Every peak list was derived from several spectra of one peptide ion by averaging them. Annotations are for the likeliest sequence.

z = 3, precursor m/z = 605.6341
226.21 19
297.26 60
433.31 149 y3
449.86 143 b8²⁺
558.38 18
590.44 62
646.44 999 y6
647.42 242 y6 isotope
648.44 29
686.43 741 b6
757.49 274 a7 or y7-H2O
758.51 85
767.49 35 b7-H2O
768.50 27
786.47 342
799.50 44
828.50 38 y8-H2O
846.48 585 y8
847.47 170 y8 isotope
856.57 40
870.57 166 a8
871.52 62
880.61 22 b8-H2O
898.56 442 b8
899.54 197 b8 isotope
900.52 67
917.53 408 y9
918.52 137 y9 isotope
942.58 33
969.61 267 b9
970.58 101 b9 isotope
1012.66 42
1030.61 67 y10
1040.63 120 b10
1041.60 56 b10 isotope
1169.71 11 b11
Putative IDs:
* AREEAEVLAAEGGVEER [0.90]
Modifications: none | Theoretical neutral mass: 1813.8806 Da | Intensity explained: 85% | Cleavages seen: 7 of 16

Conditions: Sample source (organism): Zea mays. Method used for fragmentation: HCD. Fragment tolerance: 0.5 m/z.